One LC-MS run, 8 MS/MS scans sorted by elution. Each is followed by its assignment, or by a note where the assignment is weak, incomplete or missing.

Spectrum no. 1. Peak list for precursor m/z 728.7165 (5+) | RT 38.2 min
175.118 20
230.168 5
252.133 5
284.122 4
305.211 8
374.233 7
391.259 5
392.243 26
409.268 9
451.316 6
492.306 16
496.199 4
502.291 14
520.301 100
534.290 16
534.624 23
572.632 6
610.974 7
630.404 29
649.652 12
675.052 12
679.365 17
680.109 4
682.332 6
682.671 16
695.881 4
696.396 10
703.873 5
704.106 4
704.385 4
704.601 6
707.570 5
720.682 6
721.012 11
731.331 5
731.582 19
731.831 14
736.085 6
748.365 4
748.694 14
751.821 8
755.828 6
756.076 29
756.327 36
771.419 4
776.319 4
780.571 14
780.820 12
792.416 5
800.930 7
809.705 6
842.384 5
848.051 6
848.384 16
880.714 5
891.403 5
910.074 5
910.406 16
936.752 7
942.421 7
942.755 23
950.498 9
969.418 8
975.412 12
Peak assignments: 175.118 y1 +R, 950.498 y8, 679.365 y12 2+, 800.930 y14 2+ +SR, 534.290 y14 3+, 572.632 y15 3+ +D, 610.974 y16 3+ +D, 682.332 y18 3+ +VD, 720.682 y19 3+ +D, 392.243 b1 +[TMTpro]-S, 520.301 b2 +Q, 771.419 b5 +PPG, 792.416 y14-NH3 2+, 502.291 b2-H2O, 696.396 b4-H2O, 492.306 a2, 252.133 PPG internal, 284.122 PGE internal, 496.199 PPGED internal, 305.211 whole tag, 534.624 y14 3+ M+1, 682.671 y18 3+ M+1, 721.012 y19 3+ M+1
Peptide: [TMTpro]-SQPPGEDS[Phospho]DT[Phospho]DVDDDSRPPGRPAEVHLER picked at isotope +2 [likely]
Precursor neutral mass: 3638.546 Da (M+2 peak)

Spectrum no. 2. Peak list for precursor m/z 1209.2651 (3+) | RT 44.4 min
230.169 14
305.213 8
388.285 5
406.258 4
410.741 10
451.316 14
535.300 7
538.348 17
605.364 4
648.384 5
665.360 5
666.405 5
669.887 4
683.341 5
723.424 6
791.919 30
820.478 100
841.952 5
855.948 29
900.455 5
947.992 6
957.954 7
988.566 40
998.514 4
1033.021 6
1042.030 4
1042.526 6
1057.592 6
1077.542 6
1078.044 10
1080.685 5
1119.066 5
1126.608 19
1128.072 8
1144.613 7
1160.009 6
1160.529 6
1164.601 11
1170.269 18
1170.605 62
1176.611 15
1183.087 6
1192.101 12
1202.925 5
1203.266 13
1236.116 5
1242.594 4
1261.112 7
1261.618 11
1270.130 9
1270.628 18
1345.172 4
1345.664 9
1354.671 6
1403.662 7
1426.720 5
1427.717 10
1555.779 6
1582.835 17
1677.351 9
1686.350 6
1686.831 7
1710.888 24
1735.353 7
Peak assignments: 451.316 y1 +K[TMTpro], 538.348 y2 +S, 666.405 y3 +Q, 723.424 y4 +G, 820.478 y5 +P, 410.741 y5 2+, 988.566 y7 +PA, 1242.594 y9 +SS[Phospho], 957.954 y16 2+, 406.258 b1 +[TMTpro]-T, 535.300 b2 +E, 648.384 b3 +I, 1080.685 b4 +K[TMTpro], 605.364 b5 2+ +E, 669.887 b6 2+ +E, 1582.835 b8 +ED, 791.919 b8 2+, 1710.888 b9 +Q, 855.948 b9 2+, 947.992 b11 2+ +PS, 998.514 b12 2+ +T, 1042.030 b13 2+ +S, 1077.542 b14 2+ +A, 1128.072 b15 2+ +T, 1192.101 b16 2+ +Q, 1057.592 y8-H3PO4, 1144.613 y9-H3PO4, 1033.021 b13-H2O 2+, 1119.066 b15-H2O 2+, 1183.087 b16-H2O 2+, 1270.130 b18-H3PO4 2+, 1202.925 p-H2O 3+, 1203.266 p-NH3 3+, 305.213 whole tag, 1042.526 b13 2+ M+1, 1078.044 b14 2+ M+1, 1270.628 b18-H3PO4 2+ M+1
Peptide: [TMTpro]-TEIK[TMTpro]EEEDQPSTSATQSS[Phospho]PAPGQSK[TMTpro] picked at isotope +1 [probable]
Modifications: a TMTpro tag on the N-terminus, a TMTpro tag on K4, phosphorylation on S18 and a TMTpro tag on K25
Share of listed intensity explained: 63%
Protein's organism: Homo sapiens
Precursor neutral mass: 3624.773 Da (M+1 peak)

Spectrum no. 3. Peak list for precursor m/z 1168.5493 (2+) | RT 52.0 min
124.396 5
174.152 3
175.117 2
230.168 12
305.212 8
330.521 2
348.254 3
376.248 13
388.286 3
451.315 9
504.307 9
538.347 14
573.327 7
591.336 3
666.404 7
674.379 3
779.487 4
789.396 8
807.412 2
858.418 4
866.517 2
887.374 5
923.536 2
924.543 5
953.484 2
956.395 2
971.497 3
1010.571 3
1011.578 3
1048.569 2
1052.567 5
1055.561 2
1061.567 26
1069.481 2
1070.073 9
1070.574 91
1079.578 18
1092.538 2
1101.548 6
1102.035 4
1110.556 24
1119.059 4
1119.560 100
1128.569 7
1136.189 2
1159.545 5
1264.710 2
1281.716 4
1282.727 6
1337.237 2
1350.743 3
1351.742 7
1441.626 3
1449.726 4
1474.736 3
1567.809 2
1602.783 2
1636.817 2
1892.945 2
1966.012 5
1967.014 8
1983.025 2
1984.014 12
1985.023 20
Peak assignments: 451.315 y1 +K[TMTpro], 538.347 y2 +S, 666.404 y3 +Q, 779.487 y4 +L, 866.517 y5 +S, 923.536 y6 +G, 1010.571 y7 +S, 1281.716 y10 +LGT, 376.248 b1 +[TMTpro]-A, 504.307 b2 +Q, 591.336 b3 +S, 887.374 b5 +T[Phospho]D, 1350.743 y11-H3PO4, 573.327 b3-H2O, 789.396 b5-H3PO4, 956.395 b6-H3PO4, 1069.481 b7-H3PO4, 348.254 a1, 1119.059 p-H3PO4 2+, 305.212 whole tag, 924.543 y6 M+1, 1011.578 y7 M+1, 1119.560 p-H3PO4 2+ M+1, 1282.727 y10 M+1, 1351.742 y11-H3PO4 M+1
Peptide: [TMTpro]-AQST[Phospho]DS[Phospho]LGTSGSLQSK[TMTpro] picked at isotope +1 [likely]; else [TMTpro]-AQS[Phospho]TDS[Phospho]LGTSGSLQSK[TMTpro] picked at isotope +1 [unlikely]
Too few site-determining ions to place the modification firmly.
Precursor neutral mass: 2335.084 Da (M+1 peak)

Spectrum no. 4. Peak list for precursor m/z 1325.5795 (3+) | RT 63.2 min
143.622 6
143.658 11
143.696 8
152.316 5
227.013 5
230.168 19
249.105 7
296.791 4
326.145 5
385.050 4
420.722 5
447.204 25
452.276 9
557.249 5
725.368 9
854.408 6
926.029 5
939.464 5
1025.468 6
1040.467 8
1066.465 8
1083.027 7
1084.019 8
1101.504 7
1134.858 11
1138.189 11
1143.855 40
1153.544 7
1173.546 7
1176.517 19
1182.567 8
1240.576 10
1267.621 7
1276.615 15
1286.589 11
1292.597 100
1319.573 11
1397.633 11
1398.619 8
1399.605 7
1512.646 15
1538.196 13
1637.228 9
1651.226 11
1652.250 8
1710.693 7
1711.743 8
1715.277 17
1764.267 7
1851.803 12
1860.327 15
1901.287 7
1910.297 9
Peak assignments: 249.105 y2 +TE, 447.204 y4 +PT, 939.464 y13 2+, 1083.027 y16 2+ +GTE, 452.276 b1 +[TMTpro]-F, 725.368 b4 +SGE, 854.408 b5 +E, 1040.467 b7 +GE, 1153.544 b8 +I, 1397.633 b10 +ED, 1512.646 b11 +D, 557.249 y5-H2O, 1710.693 b13-H3PO4
Peptide: [TMTpro]-FSGEEGEIEDDES[Phospho]GTENREEK[TMTpro]DNIQPTTE picked at isotope +2 [unlikely]; else [TMTpro]-FSGEEGEIEDDES[Phospho]GTEN[Deamidated]REEK[TMTpro]DNIQPTTE picked at isotope +1 [unlikely]; else [TMTpro]-FSGEEGEIEDDES[Phospho]GTENREEK[TMTpro]DN[Deamidated]IQPTTE picked at isotope +1 [unlikely]; else [TMTpro]-FSGEEGEIEDDES[Phospho]GTENREEK[TMTpro]DNLQPTTE picked at isotope +2 [unlikely]
Precursor neutral mass: 3973.717 Da (M+2 peak)

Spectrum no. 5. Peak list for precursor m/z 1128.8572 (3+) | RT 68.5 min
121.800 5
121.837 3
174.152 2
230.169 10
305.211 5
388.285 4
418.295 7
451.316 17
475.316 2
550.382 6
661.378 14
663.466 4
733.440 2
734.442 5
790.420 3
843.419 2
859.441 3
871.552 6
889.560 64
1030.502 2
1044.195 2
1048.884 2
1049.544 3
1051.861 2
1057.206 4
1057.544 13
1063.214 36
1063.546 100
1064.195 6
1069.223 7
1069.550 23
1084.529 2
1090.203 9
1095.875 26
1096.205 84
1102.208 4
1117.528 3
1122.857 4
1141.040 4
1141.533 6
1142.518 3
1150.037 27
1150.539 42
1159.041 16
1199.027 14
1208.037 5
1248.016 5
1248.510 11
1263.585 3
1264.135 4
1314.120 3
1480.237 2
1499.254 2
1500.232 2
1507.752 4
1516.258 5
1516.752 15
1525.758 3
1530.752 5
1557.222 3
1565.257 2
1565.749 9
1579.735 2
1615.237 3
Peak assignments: 451.316 y1 +K[TMTpro], 550.382 y2 +V, 663.466 y3 +I, 889.560 y5 +PE, 418.295 b1 +[TMTpro]-L, 475.316 b2 +G, 661.378 b4 +AD, 790.420 b5 +E, 1248.016 b20 2+, 871.552 y5-H2O, 859.441 b6-H3PO4, 1117.528 b8-H3PO4, 1199.027 b20-H3PO4 2+, 1095.875 p-H3PO4 3+, 1122.857 p-NH3 3+, 305.211 whole tag, 1096.205 p-H3PO4 3+ M+1, 1248.510 b20 2+ M+1
Peptide: [TMTpro]-LGADES[Phospho]EEEGRRGSLS[Phospho]NAGDPEIVK[TMTpro] picked at isotope +1 [possible]; else [TMTpro]-LGADES[Phospho]EEEGRRGS[Phospho]LSNAGDPEIVK[TMTpro] picked at isotope +1 [possible]
Too few site-determining ions to place the modification firmly.
Protein's organism: Homo sapiens
Precursor neutral mass: 3383.550 Da (M+1 peak)

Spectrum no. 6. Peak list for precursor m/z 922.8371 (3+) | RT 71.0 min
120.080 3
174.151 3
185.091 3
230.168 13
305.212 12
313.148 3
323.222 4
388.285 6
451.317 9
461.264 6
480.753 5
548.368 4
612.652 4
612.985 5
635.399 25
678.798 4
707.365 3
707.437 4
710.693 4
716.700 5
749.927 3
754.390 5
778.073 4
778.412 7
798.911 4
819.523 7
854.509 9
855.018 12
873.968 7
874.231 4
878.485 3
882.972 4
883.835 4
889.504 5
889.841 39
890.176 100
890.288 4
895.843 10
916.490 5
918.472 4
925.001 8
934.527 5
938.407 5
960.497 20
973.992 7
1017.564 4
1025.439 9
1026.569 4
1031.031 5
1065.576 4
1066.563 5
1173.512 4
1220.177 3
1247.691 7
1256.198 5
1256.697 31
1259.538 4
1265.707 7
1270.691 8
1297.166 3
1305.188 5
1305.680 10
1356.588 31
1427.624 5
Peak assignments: 451.317 y1 +K[TMTpro], 635.399 y3 +PS, 819.523 y5 +LA, 1065.576 y7 +MD, 854.509 y10 2+ +PIK[TMTpro], 916.490 b10 2+, 973.992 b11 2+ +D, 960.497 b6-H3PO4, 480.753 b6-H3PO4 2+, 925.001 b11-H3PO4 2+, 889.841 p-H3PO4 3+, 889.504 PIK[TMTpro]MD internal, 305.212 whole tag, 855.018 y10 2+ M+1, 890.176 p-H3PO4 3+ M+1
Peptide: [TMTpro]-ETERAS[Phospho]PIK[TMTpro]MDLAPSK[TMTpro] picked at isotope +1 [likely]; else [TMTpro]-ET[Phospho]ERASPIK[TMTpro]MDLAPSK[TMTpro] picked at isotope +1 [unlikely]
Too few site-determining ions to place the modification firmly.
Precursor neutral mass: 2765.489 Da (M+1 peak)

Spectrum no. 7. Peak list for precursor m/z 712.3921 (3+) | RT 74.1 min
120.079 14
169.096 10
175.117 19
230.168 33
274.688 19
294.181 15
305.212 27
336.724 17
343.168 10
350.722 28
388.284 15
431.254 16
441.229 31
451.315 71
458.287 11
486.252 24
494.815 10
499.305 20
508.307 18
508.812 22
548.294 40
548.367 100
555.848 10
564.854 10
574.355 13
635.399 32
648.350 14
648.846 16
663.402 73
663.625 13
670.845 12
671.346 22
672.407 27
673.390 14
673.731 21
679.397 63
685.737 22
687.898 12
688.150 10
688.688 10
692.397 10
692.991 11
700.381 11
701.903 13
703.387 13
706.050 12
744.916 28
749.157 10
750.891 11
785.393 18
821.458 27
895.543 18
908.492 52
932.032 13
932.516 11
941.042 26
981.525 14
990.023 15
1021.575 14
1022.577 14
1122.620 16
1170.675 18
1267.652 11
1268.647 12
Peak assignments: 451.315 y1 +K[TMTpro], 548.367 y2 +P, 274.688 y2 2+, 635.399 y3 +S, 821.458 y5 +GE, 908.492 y6 +S, 1021.575 y7 +I, 1122.620 y8 +T, 343.168 b3 2+ +[TMTpro]-RGS[Phospho], 294.181 b3-H3PO4 2+, 350.722 b4-H3PO4 2+, 441.229 b5-H2O 2+, 508.307 b7-H3PO4 2+, 548.294 b7-H2O 2+, 564.854 b8-H3PO4 2+, 648.350 b9-H2O 2+, 648.846 b9-NH3 2+, 744.916 b12-H3PO4 2+, 785.393 b12-NH3 2+, 679.397 p-H3PO4 3+, 706.050 p-H2O 3+, 305.212 whole tag, 508.812 b7-H3PO4 2+ M+1, 1022.577 y7 M+1
Peptide: [TMTpro]-RGS[Phospho]LTLTISGESPK[TMTpro] picked at isotope +1 [confident]
Modifications: a TMTpro tag on the N-terminus, phosphorylation on S3 and a TMTpro tag on K14
Share of listed intensity explained: 51%
Protein's organism: Homo sapiens
Precursor neutral mass: 2134.154 Da (M+1 peak)

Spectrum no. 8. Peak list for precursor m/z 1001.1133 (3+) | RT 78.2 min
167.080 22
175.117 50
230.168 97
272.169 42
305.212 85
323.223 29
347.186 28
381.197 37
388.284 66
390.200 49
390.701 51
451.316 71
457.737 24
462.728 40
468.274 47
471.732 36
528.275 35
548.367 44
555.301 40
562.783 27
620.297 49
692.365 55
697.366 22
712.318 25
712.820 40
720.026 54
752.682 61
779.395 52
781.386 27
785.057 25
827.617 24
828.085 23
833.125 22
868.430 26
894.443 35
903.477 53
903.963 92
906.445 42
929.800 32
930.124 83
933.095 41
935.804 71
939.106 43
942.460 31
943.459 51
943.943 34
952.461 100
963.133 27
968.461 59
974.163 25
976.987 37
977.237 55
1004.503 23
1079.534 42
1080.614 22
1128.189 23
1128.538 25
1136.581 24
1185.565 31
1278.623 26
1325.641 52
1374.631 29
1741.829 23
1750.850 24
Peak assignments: 1080.614 y7, 468.274 b1 +[TMTpro]-Y, 555.301 b2 +S, 692.365 b3 +H, 779.395 b4 +S, 390.200 b4 2+, 942.460 b5 +Y, 471.732 b5 2+, 528.275 b6 2+ +L, 381.197 b4-H2O 2+, 462.728 b5-H2O 2+, 562.783 b7-H3PO4 2+, 620.297 b8-H3PO4 2+, 305.212 whole tag, 390.701 b4 2+ M+1, 943.459 b5 M+1
Peptide: [TMTpro]-YSHSYLS[Phospho]DS[Phospho]DTEAK[TMTpro]LTETNA picked at isotope +1 [possible]; else [TMTpro]-YSHSYLS[Phospho]DSDT[Phospho]EAK[TMTpro]LTETNA picked at isotope +1 [unlikely]
Too few site-determining ions to place the modification firmly.
Precursor neutral mass: 3000.318 Da (M+1 peak)

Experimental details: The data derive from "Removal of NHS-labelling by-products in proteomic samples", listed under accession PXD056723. The study covers Homo sapiens and Bos taurus. The sample: strain: Expi293; material: cell line tryptic peptides; treatment: pooled quench conditions; extract: phosphopeptide enriched (Zr IMAC); pooled channels: Tris, hydroxylamine, methylamine quench. Digestion enzyme: trypsin. The instrument in this experiment was Orbitrap Ascend; ions were fragmented by HCD.